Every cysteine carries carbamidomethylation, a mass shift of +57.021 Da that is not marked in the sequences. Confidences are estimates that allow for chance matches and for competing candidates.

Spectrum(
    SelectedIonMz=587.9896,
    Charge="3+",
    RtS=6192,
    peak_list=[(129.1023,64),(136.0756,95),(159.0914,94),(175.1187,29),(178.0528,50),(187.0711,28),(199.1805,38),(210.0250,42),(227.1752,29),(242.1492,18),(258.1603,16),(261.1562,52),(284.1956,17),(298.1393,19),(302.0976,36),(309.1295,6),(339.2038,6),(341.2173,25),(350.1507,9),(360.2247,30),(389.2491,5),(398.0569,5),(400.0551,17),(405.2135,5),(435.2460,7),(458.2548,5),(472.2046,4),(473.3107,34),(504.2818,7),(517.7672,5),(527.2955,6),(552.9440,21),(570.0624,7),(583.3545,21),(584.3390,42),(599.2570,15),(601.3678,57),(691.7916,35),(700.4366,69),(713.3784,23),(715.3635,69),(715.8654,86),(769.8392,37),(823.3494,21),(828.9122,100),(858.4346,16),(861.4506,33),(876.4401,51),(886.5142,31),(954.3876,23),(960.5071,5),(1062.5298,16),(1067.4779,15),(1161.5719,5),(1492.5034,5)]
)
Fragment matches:
ion	m/z
y2 +NK	261.1562
y3 +V	360.2247
y4 +L	473.3107
y5 +Q	601.3678
y6 +V	700.4366
y7 +W	886.5142
b4	458.2548
b7 +PAS	713.3784
b8 +Y	876.4401
b9 +W	1062.5298
y1-H2O	129.1023
y5-NH3	584.3390
y7-NH3^2	435.2460
b8-H2O	858.4346
EPA internal	298.1393
VQL internal	341.2173
WVQL internal	527.2955
immonium Y	136.0756
immonium W	159.0914
Top hit: LKSEPASYWVQLVNK, probability 0.99
Modified residues: none; Chemical formula: C82H128N20O23; Calculated monoisotopic mass: 1760.9461 Da; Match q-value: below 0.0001; Organism: Caenorhabditis elegans; Order not fixed by the main ion series: L1-E4, P5-S7, N14-K15

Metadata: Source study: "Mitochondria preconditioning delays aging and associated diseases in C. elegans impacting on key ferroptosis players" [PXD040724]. The biological material was derived from Caenorhabditis elegans. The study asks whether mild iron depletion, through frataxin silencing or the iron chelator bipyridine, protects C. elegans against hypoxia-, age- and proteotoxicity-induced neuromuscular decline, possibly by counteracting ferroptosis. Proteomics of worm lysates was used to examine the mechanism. The proteins underwent trypsin digestion. The instrument used was Q Exactive.